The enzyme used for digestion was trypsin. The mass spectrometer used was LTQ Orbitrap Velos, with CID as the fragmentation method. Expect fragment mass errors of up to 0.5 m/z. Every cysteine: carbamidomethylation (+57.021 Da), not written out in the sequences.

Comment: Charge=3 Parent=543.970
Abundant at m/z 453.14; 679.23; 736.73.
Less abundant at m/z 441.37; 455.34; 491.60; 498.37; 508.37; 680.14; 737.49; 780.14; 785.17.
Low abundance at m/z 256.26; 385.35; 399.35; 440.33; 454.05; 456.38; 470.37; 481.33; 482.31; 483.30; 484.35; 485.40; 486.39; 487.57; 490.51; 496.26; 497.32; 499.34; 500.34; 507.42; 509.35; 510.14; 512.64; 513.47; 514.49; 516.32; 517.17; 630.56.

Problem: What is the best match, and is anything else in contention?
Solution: ASDPIQQLFLDKVR (prob. 99%)

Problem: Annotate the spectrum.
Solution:
y3-NH3	385.35
y11+++	453.14
b5	484.35
y12+++ or b9-H2O++	491.60
y4	517.17
y10++ or y5	630.56
y11++ or b12++	679.23
y12++	736.73
y13++	780.14

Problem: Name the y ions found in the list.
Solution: y4, y11, y12 and y13.

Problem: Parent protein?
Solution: ATP synthase-coupling factor 6, mitochondrial (ATPsynCF6, Q24407), residues 31 to 44.